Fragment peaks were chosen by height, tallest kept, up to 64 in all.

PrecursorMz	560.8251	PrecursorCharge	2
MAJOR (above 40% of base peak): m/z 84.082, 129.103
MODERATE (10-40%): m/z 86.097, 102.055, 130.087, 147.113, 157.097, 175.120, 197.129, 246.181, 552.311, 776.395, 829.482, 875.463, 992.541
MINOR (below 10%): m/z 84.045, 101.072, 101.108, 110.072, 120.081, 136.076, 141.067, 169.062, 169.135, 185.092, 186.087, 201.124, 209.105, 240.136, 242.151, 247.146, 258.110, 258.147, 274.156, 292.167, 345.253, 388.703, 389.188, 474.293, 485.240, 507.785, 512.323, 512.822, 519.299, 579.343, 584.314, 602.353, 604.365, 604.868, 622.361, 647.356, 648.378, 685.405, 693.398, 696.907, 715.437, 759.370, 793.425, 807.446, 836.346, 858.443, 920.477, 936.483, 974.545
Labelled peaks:
y1 147.113
y2 246.181
y3 345.253
y4 474.293
y5 602.353
y6 715.437
y7 829.482
y8 992.541
b2 292.167
b4 519.299
b5 647.356
b6 776.395
b6 2+ 388.703
b7 875.463
b8 974.545
y1-H2O 129.103
y1-NH3 130.087
b2-H2O 274.156
b3-NH3 389.188
b6-NH3 759.370
b7-NH3 858.443
a1 101.108
precursor-NH3 2+ 552.311
internal NLQE 485.240
imm. E-H2O 84.045
imm. K-NH3 84.082
imm. L/I 86.097
imm. Q 101.072
imm. E 102.055
imm. Y 136.076
Match: KYNLQEVVK
Estimated probability: 99%
Mods: none; Elemental formula: C51H85N13O15; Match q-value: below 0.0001; Species: Mus musculus; Measured neutral mass: 1119.636 Da

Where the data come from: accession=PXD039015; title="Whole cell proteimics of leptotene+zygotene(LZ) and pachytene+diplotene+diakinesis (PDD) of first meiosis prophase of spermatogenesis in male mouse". Taxon: Mus musculus. Protein cleavage by trypsin. Which instrument and fragmentation? Q Exactive Plus and HCD.